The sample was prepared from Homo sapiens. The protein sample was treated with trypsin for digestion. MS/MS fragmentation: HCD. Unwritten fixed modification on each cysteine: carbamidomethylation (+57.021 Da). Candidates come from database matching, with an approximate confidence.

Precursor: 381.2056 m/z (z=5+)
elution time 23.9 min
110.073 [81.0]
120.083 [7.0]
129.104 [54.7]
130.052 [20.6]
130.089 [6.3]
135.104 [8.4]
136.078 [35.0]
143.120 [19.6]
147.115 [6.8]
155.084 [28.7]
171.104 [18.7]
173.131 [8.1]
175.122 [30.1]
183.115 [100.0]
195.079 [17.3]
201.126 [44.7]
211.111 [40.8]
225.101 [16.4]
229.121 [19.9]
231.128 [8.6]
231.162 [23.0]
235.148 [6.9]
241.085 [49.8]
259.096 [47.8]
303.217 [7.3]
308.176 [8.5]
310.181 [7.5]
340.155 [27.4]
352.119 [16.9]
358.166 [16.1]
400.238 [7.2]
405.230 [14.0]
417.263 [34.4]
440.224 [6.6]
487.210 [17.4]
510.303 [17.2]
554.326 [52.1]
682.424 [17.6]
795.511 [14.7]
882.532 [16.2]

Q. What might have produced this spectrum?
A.
1) EVEEEPGIHSLKHNKR 0.99

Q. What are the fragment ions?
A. 110.073 Imm-H, 155.084 int. PG, 175.122 y1, 201.126 a2, 211.111 b2-H2O, 225.101 int. HS, 229.121 b2, 241.085 int. EE-H2O, 259.096 int. EE, 303.217 y2, 308.176 int. GIH, 340.155 b3-H2O, 358.166 b3, 400.238 y3-NH3, 405.230 int. PGIH, 417.263 y3, 487.210 b4, 510.303 y8++, 554.326 y4, 682.424 y5, 795.511 y6, 882.532 y7

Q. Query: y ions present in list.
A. y1, y2, y3, y4, y5, y6, y7 and y8.

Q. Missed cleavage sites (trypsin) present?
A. 2 (after K12 and K15).